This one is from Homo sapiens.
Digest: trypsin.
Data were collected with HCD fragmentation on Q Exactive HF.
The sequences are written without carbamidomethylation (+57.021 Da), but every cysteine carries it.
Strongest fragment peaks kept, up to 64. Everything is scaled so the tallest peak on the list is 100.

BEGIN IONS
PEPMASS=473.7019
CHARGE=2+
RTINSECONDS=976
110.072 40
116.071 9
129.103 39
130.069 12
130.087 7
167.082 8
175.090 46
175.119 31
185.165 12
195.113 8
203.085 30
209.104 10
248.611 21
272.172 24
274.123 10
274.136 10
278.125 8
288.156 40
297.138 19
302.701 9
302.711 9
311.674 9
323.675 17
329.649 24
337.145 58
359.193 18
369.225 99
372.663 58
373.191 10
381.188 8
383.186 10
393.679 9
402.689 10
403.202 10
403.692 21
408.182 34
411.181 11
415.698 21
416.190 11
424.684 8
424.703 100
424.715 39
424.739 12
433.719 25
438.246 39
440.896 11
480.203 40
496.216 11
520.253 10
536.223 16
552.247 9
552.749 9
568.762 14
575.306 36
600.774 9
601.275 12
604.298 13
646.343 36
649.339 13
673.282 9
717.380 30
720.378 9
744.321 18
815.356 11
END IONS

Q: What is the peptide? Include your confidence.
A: MAAHS[Phospho]PPR, secure, 99%

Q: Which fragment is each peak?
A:
369.225 y3
372.663 y6²⁺
337.145 y5²⁺
175.090 a2
110.072 imm H
288.156 y5-H3PO4²⁺
480.203 b5-H3PO4
438.246 y4-H3PO4
424.715 parent-H3PO4²⁺
646.343 y6-H3PO4
575.306 y5-H3PO4
408.182 y7²⁺
175.119 y1
203.085 b2
717.380 y7-H3PO4
272.172 y2
744.321 y6
359.193 y7-H3PO4²⁺
323.675 y6-H3PO4²⁺
536.223 y4
411.181 b4
815.356 y7
383.186 a4
274.123 b3
209.104 internal-AH
673.282 y5
195.113 internal-PP